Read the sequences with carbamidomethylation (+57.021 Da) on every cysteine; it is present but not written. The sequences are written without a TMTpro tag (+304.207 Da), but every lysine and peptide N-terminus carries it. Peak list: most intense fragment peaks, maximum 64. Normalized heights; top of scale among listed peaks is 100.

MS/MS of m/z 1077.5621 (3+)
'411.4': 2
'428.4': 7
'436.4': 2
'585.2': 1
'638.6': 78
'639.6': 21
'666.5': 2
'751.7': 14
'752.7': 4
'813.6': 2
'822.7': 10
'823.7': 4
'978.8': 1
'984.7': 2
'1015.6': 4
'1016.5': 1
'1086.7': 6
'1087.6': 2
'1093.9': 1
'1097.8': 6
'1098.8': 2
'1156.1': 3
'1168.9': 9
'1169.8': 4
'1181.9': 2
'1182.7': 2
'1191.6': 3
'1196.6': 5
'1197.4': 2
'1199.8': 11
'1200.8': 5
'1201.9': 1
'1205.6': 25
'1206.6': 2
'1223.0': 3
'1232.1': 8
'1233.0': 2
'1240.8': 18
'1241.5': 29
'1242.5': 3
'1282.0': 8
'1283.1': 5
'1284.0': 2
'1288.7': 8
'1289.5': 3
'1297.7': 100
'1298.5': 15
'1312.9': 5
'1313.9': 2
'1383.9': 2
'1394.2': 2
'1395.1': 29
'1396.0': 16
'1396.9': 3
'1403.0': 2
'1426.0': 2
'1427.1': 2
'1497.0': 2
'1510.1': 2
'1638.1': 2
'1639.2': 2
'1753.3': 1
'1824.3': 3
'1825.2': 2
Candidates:
1. MTEFGNLALIDQDAGQEDGVAIPLPGVR, secure, 99%
PTMs: only the fixed ones; Calculated monoisotopic mass: 3229.6614 Da; Precursor mass error: +1.0 ppm; Intensity explained: 48%; Bonds covered: 14 of 27; Source protein: Periodic tryptophan protein 2 homolog (PWP2, Q15269); Species: Homo sapiens; Measured neutral mass: 3229.664 Da; Order not fixed by the main ion series: T2-F4, G5-N6, D11-Q12, D13-A14, G15-Q16, E17-V20, P23-L24, P25-R28
Peak assignments: 428.4 = y4 | 436.4 = b1 | 638.6 = y6 | 639.6 = y6 M+1 | 751.7 = y7 | 752.7 = y7 M+1 | 813.6 = b4 | 822.7 = y8 | 823.7 = y8 M+1 | 984.7 = b6 | 1097.8 = b7 | 1098.8 = b7 M+1 | 1168.9 = b8 | 1169.8 = b8 M+1 | 1223.0 = y12 | 1240.8 = b21 2+ | 1282.0 = b9 | 1283.1 = b9 M+1 | 1395.1 = b10 | 1396.0 = b10 M+1 | 1638.1 = b12 | 1639.2 = b12 M+1 | 1824.3 = b14 | 1825.2 = b14 M+1

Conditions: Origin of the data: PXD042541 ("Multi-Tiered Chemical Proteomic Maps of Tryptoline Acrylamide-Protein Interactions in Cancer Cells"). Sample species: Homo sapiens. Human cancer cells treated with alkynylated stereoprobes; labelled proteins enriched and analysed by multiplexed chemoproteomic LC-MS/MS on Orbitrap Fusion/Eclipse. The sample: strain: Ramos; material: cells. Proteins were proteolysed with trypsin. MS2 fragmentation method: CID. Fragment tolerance: 0.5 m/z.